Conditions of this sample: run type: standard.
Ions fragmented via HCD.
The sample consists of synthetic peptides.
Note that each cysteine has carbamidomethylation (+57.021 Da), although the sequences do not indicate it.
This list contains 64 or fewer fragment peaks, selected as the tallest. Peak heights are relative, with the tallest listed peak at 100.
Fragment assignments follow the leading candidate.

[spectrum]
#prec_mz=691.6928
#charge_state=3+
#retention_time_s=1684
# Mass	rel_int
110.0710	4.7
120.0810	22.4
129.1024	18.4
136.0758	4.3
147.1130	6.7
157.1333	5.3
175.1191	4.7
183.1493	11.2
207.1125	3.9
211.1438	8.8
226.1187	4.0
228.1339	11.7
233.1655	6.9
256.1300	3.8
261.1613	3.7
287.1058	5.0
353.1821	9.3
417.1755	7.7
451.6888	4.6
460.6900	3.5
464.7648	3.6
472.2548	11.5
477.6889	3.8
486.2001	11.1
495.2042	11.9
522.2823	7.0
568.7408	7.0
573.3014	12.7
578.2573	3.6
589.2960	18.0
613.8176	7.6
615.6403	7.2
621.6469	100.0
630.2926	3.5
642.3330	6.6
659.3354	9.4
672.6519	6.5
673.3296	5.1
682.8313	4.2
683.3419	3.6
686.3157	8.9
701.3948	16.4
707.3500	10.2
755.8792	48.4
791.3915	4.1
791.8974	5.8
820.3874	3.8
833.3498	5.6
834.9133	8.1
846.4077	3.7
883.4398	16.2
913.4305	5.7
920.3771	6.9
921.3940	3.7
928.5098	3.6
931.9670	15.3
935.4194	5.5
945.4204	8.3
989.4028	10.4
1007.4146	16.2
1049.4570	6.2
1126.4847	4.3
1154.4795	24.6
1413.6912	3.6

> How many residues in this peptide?
It contains 20 residues.

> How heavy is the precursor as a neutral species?
Applying (m/z − 1.00728) × 3 yields 2072.057 Da.

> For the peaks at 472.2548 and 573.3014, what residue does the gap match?
Taking the difference yields 101.0466, in agreement with threonine (T), residue mass 101.0477.

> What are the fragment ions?
y1+: 175.1191
y4+: 472.2548
y5+: 573.3014
y6+: 701.3948
y8+: 928.5098
y8++: 464.7648
y9++: 522.2823
y13+: 1413.6912
y13++: 707.3500
y14++: 755.8792
y15++: 791.3915
y16++: 834.9133
y17++: 883.4398
y17+++: 589.2960
y18++: 931.9670
y18+++: 621.6469
b2+: 211.1438
a2+: 183.1493
internal-PSA: 256.1300
internal-PPSA: 353.1821
y15++ iso1: 791.8974

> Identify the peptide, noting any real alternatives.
{"PLPPSAPPSADDNIKTPAER": 0.99}